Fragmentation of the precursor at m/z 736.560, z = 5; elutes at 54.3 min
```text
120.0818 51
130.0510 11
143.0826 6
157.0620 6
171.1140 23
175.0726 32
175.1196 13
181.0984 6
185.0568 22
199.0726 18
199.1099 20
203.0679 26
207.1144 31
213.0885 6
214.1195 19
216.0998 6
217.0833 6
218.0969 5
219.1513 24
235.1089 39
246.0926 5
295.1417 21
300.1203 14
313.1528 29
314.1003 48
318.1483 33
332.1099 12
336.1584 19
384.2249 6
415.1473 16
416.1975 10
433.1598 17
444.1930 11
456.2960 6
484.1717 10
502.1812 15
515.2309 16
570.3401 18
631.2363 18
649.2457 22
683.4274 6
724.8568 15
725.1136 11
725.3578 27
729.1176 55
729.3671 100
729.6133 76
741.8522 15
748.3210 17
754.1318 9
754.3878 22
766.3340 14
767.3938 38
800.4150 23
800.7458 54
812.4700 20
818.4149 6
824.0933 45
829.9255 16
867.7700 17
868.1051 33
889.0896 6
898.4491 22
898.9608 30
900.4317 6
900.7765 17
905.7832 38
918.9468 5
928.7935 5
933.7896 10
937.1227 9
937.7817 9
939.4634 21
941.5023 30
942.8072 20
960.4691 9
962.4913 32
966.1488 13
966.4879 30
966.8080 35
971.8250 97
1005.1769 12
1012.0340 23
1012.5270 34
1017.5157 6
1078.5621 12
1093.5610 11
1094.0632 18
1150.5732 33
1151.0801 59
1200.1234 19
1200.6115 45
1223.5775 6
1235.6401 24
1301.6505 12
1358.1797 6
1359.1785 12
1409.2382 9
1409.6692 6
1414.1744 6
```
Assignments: 175.12 (y1) | 456.30 (y4) | 570.34 (y5) | 683.43 (y6) | 812.47 (y7) | 941.50 (y8) | 1078.56 (y9) | 829.93 (y13^2) | 898.45 (y14^2) | 962.49 (y15^2) | 1012.03 (y16^2) | 1093.56 (y17^2) | 729.37 (y17^3) | 1150.57 (y18^2) | 767.39 (y18^3) | 1200.12 (y19^2) | 800.42 (y19^3) | 1235.64 (y20^2) | 824.09 (y20^3) | 867.77 (y21^3) | 1358.18 (y22^2) | 905.78 (y22^3) | 939.46 (y23^3) | 971.83 (y24^3) | 203.07 (b2) | 332.11 (b3) | 433.16 (b4) | 766.33 (b7) | 185.06 (b2-H2O) | 314.10 (b3-H2O) | 415.15 (b4-H2O) | 502.18 (b5-H2O) | 649.25 (b6-H2O) | 748.32 (b7-H2O) | 175.07 (a2) | 171.11 (internal AV) | 181.10 (internal PT-H2O) | 199.07 (internal SE-H2O) | 199.11 (internal PT) | 207.11 (internal SF-CO) | 214.12 (internal VN) | 216.10 (internal TN) | 217.08 (internal SE) | 218.10 (internal NM-CO) | 235.11 (internal SF) | 246.09 (internal NM) | 295.14 (internal PTN-H2O) | 313.15 (internal PTN) | 318.15 (internal TSF-H2O) | 336.16 (internal TSF) | 416.20 (internal NMAV) | 444.19 (internal PTNM) | 515.23 (internal PTNMA) | 120.08 (imm. F) | 800.75 (y19^3+i) | 868.11 (y21^3+i) | 1012.53 (y16^2+i) | 1094.06 (y17^2+i) | 1151.08 (y18^2+i)
Sequence: DSETSFVPTNMAVNYVQHNRFYHEELNAPIR (99%)
Calculated mass: 3677.7321 Da | Intensity explained: 69% | Backbone bonds with an ion: 22 of 30 | Protein match: Splicing factor C9orf78 (C9orf78, Q9NZ63) | Protein positions: 207-237 | Species: Homo sapiens | Residues whose order the peaks leave open: D1-S2, S5-V7, N19-Y22, A28-I30

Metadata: The sample was taken from Homo sapiens. Proteins were digested with trypsin. Precursor fragmentation: HCD.